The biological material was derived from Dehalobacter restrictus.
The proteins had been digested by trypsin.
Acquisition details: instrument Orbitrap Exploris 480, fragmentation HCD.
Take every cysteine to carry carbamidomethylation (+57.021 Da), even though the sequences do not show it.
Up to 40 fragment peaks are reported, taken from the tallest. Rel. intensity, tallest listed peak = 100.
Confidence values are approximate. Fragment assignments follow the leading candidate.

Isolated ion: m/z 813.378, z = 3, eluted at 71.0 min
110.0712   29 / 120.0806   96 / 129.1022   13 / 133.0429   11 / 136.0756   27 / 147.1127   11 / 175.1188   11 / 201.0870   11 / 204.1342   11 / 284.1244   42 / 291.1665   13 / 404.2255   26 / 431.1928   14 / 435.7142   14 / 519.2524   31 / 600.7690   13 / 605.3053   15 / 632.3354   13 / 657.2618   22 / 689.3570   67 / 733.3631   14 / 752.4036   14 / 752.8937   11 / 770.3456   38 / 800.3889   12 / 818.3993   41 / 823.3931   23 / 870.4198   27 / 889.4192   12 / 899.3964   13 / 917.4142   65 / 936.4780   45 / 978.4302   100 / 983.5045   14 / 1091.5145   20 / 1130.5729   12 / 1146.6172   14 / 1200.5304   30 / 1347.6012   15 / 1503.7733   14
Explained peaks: y8+ at 978.4302, imm F at 120.0806, y6+ at 689.3570, b7+ at 917.4142, int. PAD at 284.1244, y7+ at 818.3993, b6+ at 770.3456, y4+ at 519.2524, b10+ at 1200.5304, imm H at 110.0712, y3+ at 404.2255, b5+ at 657.2618, y9+ at 1091.5145, b11+ at 1347.6012, int. FPAD at 431.1928, b7-H2O+ at 899.3964, y5+ at 632.3354, b10++ at 600.7690, a7+ at 889.4192, y7-H2O+ at 800.3889, imm C(cam) at 133.0429, y1+ at 175.1188
Likeliest peptide: ENFHELFPADFICEGIDQTR, probability 99%
Elemental formula: C108H156N28O35S
Protein match: Isoleucine--tRNA ligase (ileS, A0A857DG91)
Location: 535-554
Organism: Dehalobacter restrictus
Likely interfering peptide: AELDHGSLIPLYFLHQAGWSGK (3+, m/z 813.75): y1+ at 147.1127, b2+ at 201.0870, y2+ at 204.1342, y3+ at 291.1665, y6+ at 605.3053, y7+ at 733.3631, b8+ at 823.3931, y8+ at 870.4198, b9+ at 936.4780, y9+ at 983.5045, y10+ at 1130.5729, b11+ at 1146.6172, y13+ at 1503.7733